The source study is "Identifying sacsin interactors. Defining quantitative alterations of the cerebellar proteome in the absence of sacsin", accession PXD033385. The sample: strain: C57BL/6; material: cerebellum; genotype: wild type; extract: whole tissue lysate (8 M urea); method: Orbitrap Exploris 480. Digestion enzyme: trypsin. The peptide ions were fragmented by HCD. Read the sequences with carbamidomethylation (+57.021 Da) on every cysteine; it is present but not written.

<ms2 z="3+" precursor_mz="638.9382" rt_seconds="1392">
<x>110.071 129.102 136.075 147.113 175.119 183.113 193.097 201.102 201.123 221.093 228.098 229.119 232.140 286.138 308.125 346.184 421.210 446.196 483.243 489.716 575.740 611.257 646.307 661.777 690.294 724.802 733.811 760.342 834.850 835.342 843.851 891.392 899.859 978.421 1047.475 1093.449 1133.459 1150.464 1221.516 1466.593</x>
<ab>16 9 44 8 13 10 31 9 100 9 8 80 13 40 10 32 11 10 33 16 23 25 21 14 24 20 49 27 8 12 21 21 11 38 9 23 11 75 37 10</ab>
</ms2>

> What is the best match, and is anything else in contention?
VEGYSGTAGDSMNYHNGR - very strong

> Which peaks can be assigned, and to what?
* 175.119 = y1
* 232.140 = y2
* 346.184 = y3
* 483.243 = y4
* 646.307 = y5
* 760.342 = y6
* 891.392 = y7
* 446.196 = y7^2+
* 978.421 = y8
* 489.716 = y8^2+
* 1093.449 = y9
* 1150.464 = y10
* 575.740 = y10^2+
* 1221.516 = y11
* 611.257 = y11^2+
* 661.777 = y12^2+
* 690.294 = y13^2+
* 1466.593 = y14
* 733.811 = y14^2+
* 843.851 = y16^2+
* 229.119 = b2
* 286.138 = b3
* 1133.459 = y10-17
* 724.802 = y14-18^2+
* 834.850 = y16-18^2+
* 835.342 = y16-17^2+
* 899.859 = y17-17^2+
* 201.123 = a2
* 193.097 = int(GY-28)
* 221.093 = int(GY)
* 308.125 = int(GYS)
* 110.071 = H immonium
* 136.075 = Y immonium